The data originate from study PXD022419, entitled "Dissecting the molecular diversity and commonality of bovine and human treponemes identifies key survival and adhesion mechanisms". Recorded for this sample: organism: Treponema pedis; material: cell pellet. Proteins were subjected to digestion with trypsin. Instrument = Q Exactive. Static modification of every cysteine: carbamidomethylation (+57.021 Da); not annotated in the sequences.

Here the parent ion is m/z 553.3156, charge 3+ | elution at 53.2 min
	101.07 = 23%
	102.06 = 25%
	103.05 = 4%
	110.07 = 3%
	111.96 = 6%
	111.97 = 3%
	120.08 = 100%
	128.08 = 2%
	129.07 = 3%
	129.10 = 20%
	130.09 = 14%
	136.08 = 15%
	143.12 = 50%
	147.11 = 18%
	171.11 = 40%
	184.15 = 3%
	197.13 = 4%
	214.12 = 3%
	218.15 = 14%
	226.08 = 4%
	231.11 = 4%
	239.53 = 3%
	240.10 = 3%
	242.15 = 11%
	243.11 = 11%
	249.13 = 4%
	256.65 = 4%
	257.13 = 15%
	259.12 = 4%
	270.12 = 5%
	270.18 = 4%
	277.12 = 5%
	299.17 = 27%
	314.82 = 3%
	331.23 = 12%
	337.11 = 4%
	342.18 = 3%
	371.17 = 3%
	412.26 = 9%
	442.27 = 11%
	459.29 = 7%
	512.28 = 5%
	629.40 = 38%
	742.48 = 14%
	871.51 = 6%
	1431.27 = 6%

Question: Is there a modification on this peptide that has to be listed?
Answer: No modifications to list.

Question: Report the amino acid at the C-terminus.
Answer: Lysine, symbol K.

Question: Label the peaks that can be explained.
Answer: 147.11: y1, 218.15: y2, 331.23: y3, 459.29: y4, 629.40: y6, 742.48: y7, 171.11: b2, 270.18: b3, 512.28: b5, 129.10: y1-H2O, 130.09: y1-NH3, 442.27: y4-NH3, 143.12: a2, 214.12: int(VN), 242.15: int(IQ), 243.11: int(NQ), 249.13: int(FE-CO), 257.13: int(QQ), 277.12: int(FE), 299.17: int(GIQ), 342.18: int(VNQ), 371.17: int(NQQ), 412.26: int(LGIQ), 101.07: imm(Q), 102.06: imm(E), 120.08: imm(F)

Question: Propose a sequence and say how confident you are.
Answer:
- AVVNQQFELGIQIAK | near certain, 99%

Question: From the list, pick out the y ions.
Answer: y1, y2, y3, y4, y6 and y7.

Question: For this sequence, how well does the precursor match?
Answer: Compared with the calculated m/z (553.3139), the error amounts to +3.1 ppm.

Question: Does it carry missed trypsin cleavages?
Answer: Missed cleavages: none.